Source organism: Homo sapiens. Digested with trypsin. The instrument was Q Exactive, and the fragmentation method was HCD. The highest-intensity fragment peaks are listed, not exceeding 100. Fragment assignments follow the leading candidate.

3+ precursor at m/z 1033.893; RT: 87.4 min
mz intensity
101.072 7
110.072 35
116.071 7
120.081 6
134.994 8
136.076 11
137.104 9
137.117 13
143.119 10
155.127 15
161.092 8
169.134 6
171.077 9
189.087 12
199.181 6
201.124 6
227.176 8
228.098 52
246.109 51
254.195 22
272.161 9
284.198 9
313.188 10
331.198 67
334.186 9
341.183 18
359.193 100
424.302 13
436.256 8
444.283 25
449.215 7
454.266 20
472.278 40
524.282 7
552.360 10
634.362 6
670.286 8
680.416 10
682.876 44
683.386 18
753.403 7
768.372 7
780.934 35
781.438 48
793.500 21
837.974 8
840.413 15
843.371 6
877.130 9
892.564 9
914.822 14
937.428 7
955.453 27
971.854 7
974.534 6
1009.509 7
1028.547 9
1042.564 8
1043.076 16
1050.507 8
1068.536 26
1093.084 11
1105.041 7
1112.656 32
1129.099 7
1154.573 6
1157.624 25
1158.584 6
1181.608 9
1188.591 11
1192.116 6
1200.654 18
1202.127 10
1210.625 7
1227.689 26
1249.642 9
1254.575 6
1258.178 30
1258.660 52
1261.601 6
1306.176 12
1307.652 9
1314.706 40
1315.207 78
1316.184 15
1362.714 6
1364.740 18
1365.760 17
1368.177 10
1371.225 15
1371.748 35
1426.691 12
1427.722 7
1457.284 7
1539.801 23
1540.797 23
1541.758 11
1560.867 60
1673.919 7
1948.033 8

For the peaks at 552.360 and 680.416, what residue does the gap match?
The step is 128.056; glutamine (Q) has residue mass 128.059 and matches it.

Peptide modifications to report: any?
Yes, it carries a heavy SILAC label on K30.

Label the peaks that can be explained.
359.193 = b4 | 1315.207 = y25++ iso1 | 331.198 = a4 | 1560.867 = y14 | 228.098 = b3-H2O | 246.109 = b3 | 781.438 = y14++ iso1 | 682.876 = y12++ | 472.278 = b5 | 1314.706 = y25++ | 780.934 = y14++ | 110.072 = Imm-H | 1112.656 = y10 | 1227.689 = y11 | 444.283 = a5 | 1540.797 = b16 iso1 | 1539.801 = b16 | 254.195 = y2 | 793.500 = y7 | 454.266 = b5-H2O | 341.183 = b4-H2O | 1364.740 = y12 | 1200.654 = y23++ | 1371.225 = y26++ | 155.127 = y1 | 424.302 = y4 | 137.117 = y1-H2O | 1306.176 = y25-NH3++ | 189.087 = b2 | 136.076 = Imm-Y | 1093.084 = y20++ | 680.416 = y6 | 552.360 = y5 | 171.077 = b2-H2O | 1249.642 = y24-NH3++ | 892.564 = y8 | 272.161 = internal TGL | 334.186 = internal PVH | 284.198 = internal GLI | 227.176 = internal LI | 161.092 = a2 | 1042.564 = y19++ | 1210.625 = b24++ | 449.215 = internal PVHD | 101.072 = Imm-Q | 199.181 = internal LI-CO | 1362.714 = y26-NH3++ | 1192.116 = y23-NH3++

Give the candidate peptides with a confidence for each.
STGLILDSGATHTTAIPVHDGYVLQQGIVK(+8)
Match confidence: 99%

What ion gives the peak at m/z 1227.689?
You are looking at y11 at m/z 1227.689, which corresponds to the last 11 residues (DGYVLQQGIVK), charge 1+.

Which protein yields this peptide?
Actin-like protein 6A (ACTL6A, O96019), residues 165 to 194.